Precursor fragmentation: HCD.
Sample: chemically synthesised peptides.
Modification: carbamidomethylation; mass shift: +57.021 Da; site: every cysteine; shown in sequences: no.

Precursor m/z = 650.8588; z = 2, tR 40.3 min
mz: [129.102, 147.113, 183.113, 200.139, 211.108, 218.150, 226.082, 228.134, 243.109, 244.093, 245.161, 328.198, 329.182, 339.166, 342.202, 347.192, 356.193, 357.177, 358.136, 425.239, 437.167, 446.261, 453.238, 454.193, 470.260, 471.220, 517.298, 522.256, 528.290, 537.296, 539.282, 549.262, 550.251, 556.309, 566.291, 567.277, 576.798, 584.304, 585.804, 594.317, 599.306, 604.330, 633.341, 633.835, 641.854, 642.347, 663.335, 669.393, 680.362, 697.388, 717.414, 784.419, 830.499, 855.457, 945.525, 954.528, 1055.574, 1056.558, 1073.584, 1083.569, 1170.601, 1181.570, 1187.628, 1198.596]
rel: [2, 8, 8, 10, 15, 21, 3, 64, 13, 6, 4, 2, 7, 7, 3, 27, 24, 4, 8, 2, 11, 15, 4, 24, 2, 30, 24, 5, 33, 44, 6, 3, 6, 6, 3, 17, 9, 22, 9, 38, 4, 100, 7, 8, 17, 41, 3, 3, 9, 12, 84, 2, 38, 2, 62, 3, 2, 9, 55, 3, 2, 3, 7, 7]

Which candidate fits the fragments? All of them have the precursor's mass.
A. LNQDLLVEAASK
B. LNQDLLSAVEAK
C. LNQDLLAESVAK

Option B, LNQDLLSAVEAK.

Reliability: 99%
Annotated peaks:
129.10 y1-H2O
147.11 y1
200.14 a2
211.11 b2-NH3
218.15 y2
228.13 b2
243.11 int(NQ)
244.09 int(QD)
328.20 a3
329.18 y3-H2O
339.17 b3-NH3
342.20 int(DLL)
347.19 y3
356.19 b3
357.18 int(QDL)
358.14 int(NQD)
446.26 y4
454.19 b4-NH3
470.26 int(QDLL)
471.22 b4
517.30 y5
528.29 y10-H2O^2
537.30 y10^2
556.31 a5
566.29 b5-H2O
567.28 b5-NH3
584.30 b5
585.80 y11-NH3^2
594.32 y11^2
604.33 y6
641.85 p-H2O^2
642.35 p-NH3^2
669.39 a6
680.36 b6-NH3
697.39 b6
717.41 y7
784.42 b7
830.50 y8
855.46 b8
945.53 y9
954.53 b9
1055.57 y10-H2O
1056.56 y10-NH3
1073.58 y10
1083.57 b10
1170.60 y11-NH3
1187.63 y11